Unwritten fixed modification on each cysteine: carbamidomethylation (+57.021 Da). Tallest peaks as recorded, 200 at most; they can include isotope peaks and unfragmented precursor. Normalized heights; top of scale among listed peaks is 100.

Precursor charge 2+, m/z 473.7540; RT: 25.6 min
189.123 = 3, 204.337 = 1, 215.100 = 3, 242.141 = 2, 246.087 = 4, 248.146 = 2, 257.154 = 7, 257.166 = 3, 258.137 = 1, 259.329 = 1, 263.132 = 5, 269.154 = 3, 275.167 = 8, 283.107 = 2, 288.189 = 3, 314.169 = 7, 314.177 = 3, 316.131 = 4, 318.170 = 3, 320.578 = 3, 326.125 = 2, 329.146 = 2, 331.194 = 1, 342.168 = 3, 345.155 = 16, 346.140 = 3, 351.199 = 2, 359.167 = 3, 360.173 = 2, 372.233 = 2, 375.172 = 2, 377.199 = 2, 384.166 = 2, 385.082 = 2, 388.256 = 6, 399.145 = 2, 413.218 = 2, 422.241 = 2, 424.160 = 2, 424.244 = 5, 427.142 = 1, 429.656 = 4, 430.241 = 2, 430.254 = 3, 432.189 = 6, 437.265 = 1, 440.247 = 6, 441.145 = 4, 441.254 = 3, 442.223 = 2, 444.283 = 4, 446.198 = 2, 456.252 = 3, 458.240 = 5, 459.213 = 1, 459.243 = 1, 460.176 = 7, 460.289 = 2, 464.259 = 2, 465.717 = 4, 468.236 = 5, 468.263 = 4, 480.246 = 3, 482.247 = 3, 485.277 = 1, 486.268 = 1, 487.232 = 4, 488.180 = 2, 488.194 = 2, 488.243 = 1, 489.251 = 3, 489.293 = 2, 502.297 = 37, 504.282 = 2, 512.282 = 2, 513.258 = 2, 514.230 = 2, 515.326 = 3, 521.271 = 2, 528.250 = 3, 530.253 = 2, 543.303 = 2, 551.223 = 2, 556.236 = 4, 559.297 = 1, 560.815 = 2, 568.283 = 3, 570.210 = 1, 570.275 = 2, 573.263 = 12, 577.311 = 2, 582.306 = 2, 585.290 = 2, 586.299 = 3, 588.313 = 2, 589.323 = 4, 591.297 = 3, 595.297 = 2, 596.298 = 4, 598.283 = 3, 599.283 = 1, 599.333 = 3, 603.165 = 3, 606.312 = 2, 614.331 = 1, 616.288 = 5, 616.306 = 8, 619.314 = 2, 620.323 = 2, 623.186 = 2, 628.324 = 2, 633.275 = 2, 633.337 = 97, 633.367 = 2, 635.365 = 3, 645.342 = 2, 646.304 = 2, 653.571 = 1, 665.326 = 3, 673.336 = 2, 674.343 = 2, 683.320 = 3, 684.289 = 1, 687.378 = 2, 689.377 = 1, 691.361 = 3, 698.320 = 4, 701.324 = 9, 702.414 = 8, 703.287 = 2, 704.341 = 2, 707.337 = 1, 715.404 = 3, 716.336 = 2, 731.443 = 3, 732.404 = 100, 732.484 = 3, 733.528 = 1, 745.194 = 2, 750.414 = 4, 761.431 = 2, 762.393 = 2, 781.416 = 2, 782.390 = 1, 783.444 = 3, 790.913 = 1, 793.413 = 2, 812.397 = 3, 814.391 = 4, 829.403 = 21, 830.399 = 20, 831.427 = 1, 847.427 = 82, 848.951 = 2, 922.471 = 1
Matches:
1) VDVMNLQK [secure, 99%]
Formula: C40H71N11O13S
Mass error: -2.0 ppm
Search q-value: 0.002
Protein: Thioredoxin reductase (CCNA_03013, A0A0H3CAI8)
Location: 281-288
Organism: Caulobacter vibrioides
Measured neutral mass: 945.493 Da
Termini: one end was not made by the enzyme
Ions assigned: 275.167 = y2, 388.256 = y3, 502.297 = y4, 633.337 = y5, 732.404 = y6, 847.427 = y7, 215.100 = b2, 314.169 = b3, 485.277 = y4-NH3, 616.306 = y5-NH3, 829.403 = y7-H2O, 782.390 = b7-H2O, 246.087 = int. MN, 345.155 = int. VMN, 346.140 = int. DVM, 458.240 = int. VMNL, 487.232 = int. MNLQ, 459.243 = int. VMNL 13C, 830.399 = y7-H2O 13C

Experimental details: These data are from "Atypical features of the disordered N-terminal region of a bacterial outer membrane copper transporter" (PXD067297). The biological material was derived from Caulobacter vibrioides NA1000. The sample: strain: NA1000; medium: PYE. Digest: trypsin. Analysis was carried out on timsTOF Pro.